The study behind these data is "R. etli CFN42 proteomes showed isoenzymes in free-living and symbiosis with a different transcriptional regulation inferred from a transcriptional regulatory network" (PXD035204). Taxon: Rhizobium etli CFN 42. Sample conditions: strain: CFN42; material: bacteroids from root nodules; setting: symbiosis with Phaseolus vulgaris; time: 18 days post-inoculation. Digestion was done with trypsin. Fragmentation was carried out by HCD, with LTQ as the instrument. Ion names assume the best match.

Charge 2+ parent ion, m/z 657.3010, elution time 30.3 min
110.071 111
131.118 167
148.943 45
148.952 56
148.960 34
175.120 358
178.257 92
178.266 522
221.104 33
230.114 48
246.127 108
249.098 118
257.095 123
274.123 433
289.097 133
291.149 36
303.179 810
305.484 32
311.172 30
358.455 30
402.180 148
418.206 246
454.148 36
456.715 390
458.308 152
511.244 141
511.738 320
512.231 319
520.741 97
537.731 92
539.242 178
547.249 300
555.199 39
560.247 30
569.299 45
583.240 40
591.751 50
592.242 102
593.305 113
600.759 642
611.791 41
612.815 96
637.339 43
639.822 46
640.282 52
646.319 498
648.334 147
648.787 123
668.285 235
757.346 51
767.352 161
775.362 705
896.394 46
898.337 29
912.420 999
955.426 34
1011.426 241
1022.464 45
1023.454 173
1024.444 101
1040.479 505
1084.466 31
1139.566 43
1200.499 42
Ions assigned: 912.420: y8, 303.179: y3, 775.362: y7, 600.759: y10^2, 1040.479: y9, 646.319: y6, 274.123: b2, 456.715: y8^2, 175.120: y1, 511.738: y9-18^2, 512.231: y9-17^2, 547.249: y5, 418.206: y4, 1011.426: b8, 668.285: b5, 539.242: b4, 1023.454: y9-17, 767.352: b6, 402.180: b3, 511.244: a4, 289.097: internal-C(cam)Q, 648.787: precursor-17^2, 110.071: H immonium, 246.127: a2, 592.242: y10-17^2, 520.741: y9^2, 757.346: y7-18, 591.751: y10-18^2, 896.394: b7, 1022.464: y9-18, 555.199: internal-C(cam)QHE
Possible peptides:
- LC(cam)QHEVEN(deam)GAR, near certain, 99%
Modified residues: carbamidomethylation on C2 and deamidation on N8
Chemical formula: C52H84N18O20S
Error: +3.4 ppm
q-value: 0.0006
Protein's organism: Rhizobium etli
Measured neutral mass: 1312.587 Da
Order not shown by the fragments: G9-A10